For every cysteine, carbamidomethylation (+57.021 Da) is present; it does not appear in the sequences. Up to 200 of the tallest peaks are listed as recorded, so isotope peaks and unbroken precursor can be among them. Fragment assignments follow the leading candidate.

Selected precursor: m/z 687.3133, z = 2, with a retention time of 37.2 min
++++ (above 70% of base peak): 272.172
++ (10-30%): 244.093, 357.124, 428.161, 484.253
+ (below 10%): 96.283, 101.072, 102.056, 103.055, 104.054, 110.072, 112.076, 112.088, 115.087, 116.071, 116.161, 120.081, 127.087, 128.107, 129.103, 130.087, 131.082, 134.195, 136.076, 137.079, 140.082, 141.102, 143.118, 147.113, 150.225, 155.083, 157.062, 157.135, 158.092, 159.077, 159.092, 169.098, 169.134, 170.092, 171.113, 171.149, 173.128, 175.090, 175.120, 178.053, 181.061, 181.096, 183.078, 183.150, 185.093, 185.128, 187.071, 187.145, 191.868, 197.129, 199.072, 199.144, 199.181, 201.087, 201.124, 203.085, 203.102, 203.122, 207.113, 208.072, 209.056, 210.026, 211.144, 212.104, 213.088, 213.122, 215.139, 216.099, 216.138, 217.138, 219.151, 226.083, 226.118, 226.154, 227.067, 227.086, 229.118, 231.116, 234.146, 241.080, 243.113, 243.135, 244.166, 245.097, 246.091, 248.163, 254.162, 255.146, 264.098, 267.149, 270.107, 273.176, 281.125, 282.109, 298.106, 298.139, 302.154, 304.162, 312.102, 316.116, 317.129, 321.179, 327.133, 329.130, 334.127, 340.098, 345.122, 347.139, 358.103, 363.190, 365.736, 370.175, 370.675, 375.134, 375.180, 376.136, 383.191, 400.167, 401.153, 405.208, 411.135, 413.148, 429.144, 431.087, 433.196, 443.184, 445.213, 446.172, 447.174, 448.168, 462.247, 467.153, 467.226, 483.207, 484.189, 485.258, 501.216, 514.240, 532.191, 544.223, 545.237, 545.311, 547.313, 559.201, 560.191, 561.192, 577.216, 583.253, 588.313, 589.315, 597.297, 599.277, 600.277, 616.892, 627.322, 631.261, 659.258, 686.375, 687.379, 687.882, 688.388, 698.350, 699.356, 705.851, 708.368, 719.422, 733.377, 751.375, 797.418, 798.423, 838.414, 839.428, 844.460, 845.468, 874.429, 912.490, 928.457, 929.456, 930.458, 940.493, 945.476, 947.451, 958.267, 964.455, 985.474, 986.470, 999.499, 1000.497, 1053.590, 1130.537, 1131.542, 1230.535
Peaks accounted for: 175.120 y1 +R | 272.172 y2 +P | 484.253 y4 +PD | 599.277 y5 +D | 698.350 y6 +V | 797.418 y7 +V | 928.457 y8 +M | 999.499 y9 +A | 1130.537 y10 +M | 244.093 b2 +EN | 375.134 b3 +M | 446.172 b4 +A | 577.216 b5 +M | 158.092 y1-NH3 | 254.162 y2-H2O | 255.146 y2-NH3 | 370.175 y3-NH3 | 467.226 y4-NH3 | 226.083 b2-H2O | 227.067 b2-NH3 | 357.124 b3-H2O | 428.161 b4-H2O | 429.144 b4-NH3 | 559.201 b5-H2O | 560.191 b5-NH3 | 659.258 b6-NH3 | 102.056 a1 | 216.099 a2 | 347.139 a3 | 171.149 internal-VV-CO | 175.090 internal-MA-CO | 185.093 internal-DP-CO | 199.144 internal-VV | 203.085 internal-MA | 203.122 internal-MV-CO | 213.088 internal-DP | 231.116 internal-MV | 246.091 internal-NM | 302.154 internal-AMV | 317.129 internal-NMA | 334.127 internal-MAM | 433.196 internal-MAMV | 445.213 internal-MVVD | 448.168 internal-NMAM | 104.054 M immonium | 112.088 R-NH3 immonium | 245.097 b2 M+1 | 273.176 y2 M+1 | 376.136 b3 M+1 | 447.174 b4 M+1 | 485.258 y4 M+1 | 561.192 b5-NH3 M+1 | 600.277 y5 M+1 | 699.356 y6 M+1 | 798.423 y7 M+1 | 929.456 y8 M+1 | 930.458 y8 M+2 | 1000.497 y9 M+1 | 1131.542 y10 M+1
Peptide: ENMAMVVDPDPR
Certainty: confident
Modifications: none; Molecular formula: C56H92N16O20S2; Precursor mass error: +0.4 ppm; Matched intensity: 68%; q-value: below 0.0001; Species: Gibberella zeae

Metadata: Species: Fusarium graminearum. Sample conditions: extract: stress granule-enriched fraction. Proteolysis was carried out with trypsin. The instrument used was Q Exactive.